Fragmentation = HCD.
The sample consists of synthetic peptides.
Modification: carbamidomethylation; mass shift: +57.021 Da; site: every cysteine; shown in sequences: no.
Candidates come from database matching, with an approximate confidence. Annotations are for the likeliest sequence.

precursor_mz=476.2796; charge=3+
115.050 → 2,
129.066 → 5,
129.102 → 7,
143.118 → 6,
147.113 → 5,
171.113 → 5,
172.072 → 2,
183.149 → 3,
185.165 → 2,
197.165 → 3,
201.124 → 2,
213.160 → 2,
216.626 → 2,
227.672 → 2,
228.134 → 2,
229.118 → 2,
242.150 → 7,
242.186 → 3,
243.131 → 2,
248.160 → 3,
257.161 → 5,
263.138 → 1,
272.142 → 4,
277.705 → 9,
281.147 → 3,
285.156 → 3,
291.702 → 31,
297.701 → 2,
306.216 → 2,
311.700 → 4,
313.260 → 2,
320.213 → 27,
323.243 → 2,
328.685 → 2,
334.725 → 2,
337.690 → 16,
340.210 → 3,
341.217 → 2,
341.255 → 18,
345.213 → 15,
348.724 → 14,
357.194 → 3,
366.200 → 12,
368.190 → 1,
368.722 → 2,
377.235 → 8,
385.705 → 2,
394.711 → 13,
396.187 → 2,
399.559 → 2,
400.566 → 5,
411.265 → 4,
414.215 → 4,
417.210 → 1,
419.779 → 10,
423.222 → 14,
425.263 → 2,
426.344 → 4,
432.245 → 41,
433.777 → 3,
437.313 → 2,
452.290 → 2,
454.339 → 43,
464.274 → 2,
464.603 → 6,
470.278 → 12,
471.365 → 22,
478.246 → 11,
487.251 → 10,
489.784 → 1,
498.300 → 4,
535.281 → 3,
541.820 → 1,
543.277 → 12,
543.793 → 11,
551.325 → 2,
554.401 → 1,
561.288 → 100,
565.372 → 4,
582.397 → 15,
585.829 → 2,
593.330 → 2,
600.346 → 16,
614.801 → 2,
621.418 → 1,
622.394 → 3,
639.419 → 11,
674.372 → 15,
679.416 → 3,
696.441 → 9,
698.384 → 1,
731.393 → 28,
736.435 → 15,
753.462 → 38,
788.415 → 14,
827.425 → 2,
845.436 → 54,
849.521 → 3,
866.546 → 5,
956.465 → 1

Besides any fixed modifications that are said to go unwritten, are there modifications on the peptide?
Modifications to report: none.

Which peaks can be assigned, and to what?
{"y1 +K": 147.11, "y2 +T": 248.16, "y3 +P": 345.21, "y4 +S": 432.25, "y4++": 216.63, "y5 +E": 561.29, "y5++": 281.15, "y6 +L": 674.37, "y6++": 337.69, "y7 +G": 731.39, "y7++": 366.20, "y8 +G": 788.42, "y8++": 394.71, "y9 +G": 845.44, "y9++": 423.22, "y10++ +Q": 487.25, "y11++ +L": 543.79, "y12++ +V": 593.33, "b2 +KI": 242.19, "b3 +V": 341.26, "b4 +L": 454.34, "b4++": 227.67, "b5 +Q": 582.40, "b5++": 291.70, "b6 +G": 639.42, "b6++": 320.21, "b7 +G": 696.44, "b7++": 348.72, "b8 +G": 753.46, "b8++": 377.24, "b9 +L": 866.55, "b9++": 433.78, "b10++ +E": 498.30, "y1-H2O": 129.10, "y5-H2O": 543.28, "y5-H2O++": 272.14, "y6-H2O++": 328.69, "y7-H2O++": 357.19, "y8-H2O++": 385.71, "y9-H2O": 827.43, "y9-H2O++": 414.22, "y10-NH3": 956.47, "y10-H2O++": 478.25, "y11-NH3++": 535.28, "b3-H2O": 323.24, "b4-NH3": 437.31, "b5-NH3": 565.37, "b6-NH3": 622.39, "b6-NH3++": 311.70, "b7-NH3": 679.42, "b7-NH3++": 340.21, "b8-NH3": 736.44, "b8-NH3++": 368.72, "b9-NH3": 849.52, "b9-NH3++": 425.26, "b10-NH3++": 489.78, "a3": 313.26, "a4": 426.34, "a5": 554.40, "precursor-H2O+++": 470.28, "internal GG": 115.05, "internal GL-CO": 143.12, "internal GL": 171.11, "internal GGG": 172.07, "internal IV-CO": 185.17, "internal IV": 213.16, "internal GGL": 228.13, "internal LQ": 242.15, "internal GGGL": 285.16, "internal VLQ": 341.22}

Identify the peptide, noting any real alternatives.
KIVLQGGGLESPTK (confidence 99%)

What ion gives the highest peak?
m/z 561.288 represents y5, namely the last 5 residues (ESPTK), charge 1+.

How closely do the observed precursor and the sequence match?
The m/z should be 476.2803 in theory, so the error is -1.5 ppm.

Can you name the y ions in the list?
y1, y2, y3, y4, y5, y6, y7, y8, y9, y10, y11 and y12.